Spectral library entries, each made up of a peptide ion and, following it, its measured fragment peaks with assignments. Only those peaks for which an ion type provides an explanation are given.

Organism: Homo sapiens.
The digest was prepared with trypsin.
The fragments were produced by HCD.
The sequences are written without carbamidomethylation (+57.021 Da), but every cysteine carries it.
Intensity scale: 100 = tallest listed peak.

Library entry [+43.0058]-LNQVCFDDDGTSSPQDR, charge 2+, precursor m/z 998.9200
129.103 18 a1
157.098 22 b1
175.119 24 y1
200.140 5 internal QV-CO
228.134 22 internal QV
243.109 79 internal NQ
271.140 34 b2
342.177 31 internal NQV
382.173 9 b3-NH3
399.199 70 b3
470.270 6 a4
498.273 38 b4
515.258 79 y4
602.289 40 y5
689.324 36 y6
847.393 40 y8
962.424 10 y9
1077.446 24 y10
1192.471 40 y11
1339.545 46 y12
1481.578 10 y13-H2O
1499.569 100 y13
1598.654 21 y14
P(correct): 0.99

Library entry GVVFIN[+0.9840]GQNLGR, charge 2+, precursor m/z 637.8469
120.081 16 imm F
129.103 21 a2
157.098 22 b2
175.119 6 y1
201.124 1 internal IN[+0.9840]-CO
219.150 14 internal VF-CO
229.118 1 internal IN[+0.9840]
232.141 8 y2
233.165 15 internal FI-CO
247.145 14 internal VF
256.166 48 b3
261.160 6 internal FI
345.225 7 y3
375.240 7 a4
376.188 3 internal FIN[+0.9840]
403.235 11 b4
436.736 3 y8++
459.265 5 y4
488.325 2 a5
516.318 1 b5
570.306 1 y5-NH3
587.329 3 y5
627.320 1 y6-NH3
644.349 52 y6
742.346 7 y7-NH3
759.376 100 y7
855.432 4 y8-NH3
872.460 63 y8
1002.508 1 y9-NH3
1019.530 59 y9
1118.592 10 y10
P(correct): 0.99